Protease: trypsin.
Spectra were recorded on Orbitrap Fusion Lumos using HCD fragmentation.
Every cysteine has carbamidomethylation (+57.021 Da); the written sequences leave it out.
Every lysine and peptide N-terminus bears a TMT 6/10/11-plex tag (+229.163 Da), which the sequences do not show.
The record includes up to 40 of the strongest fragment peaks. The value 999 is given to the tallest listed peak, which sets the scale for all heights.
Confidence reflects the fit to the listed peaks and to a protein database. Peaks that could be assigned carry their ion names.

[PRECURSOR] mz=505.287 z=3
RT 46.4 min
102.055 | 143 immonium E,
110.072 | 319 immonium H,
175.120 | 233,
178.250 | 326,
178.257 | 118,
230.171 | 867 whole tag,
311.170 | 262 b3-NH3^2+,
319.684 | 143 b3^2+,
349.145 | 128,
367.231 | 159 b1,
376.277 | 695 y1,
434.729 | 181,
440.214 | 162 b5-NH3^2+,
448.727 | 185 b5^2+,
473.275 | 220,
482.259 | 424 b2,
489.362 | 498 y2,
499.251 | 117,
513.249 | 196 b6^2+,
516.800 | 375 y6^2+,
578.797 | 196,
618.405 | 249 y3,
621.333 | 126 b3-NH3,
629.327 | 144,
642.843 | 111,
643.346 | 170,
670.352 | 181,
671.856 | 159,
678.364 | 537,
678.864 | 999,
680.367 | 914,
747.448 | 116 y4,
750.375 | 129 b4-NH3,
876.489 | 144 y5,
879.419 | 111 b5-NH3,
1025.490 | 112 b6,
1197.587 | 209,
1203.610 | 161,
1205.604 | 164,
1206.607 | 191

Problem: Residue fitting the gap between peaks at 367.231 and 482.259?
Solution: Subtraction gives 115.028, which matches the residue mass of aspartate (D) (115.027).

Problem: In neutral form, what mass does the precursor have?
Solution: 1512.839 Da, where the mass equals 3 times (m/z − 1.00728).

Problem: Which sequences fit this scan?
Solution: HDREEQ(+0.98)LK
P(correct): 99%
Runners-up: none close

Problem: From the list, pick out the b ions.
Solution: b1, b2, b3, b5 and b6.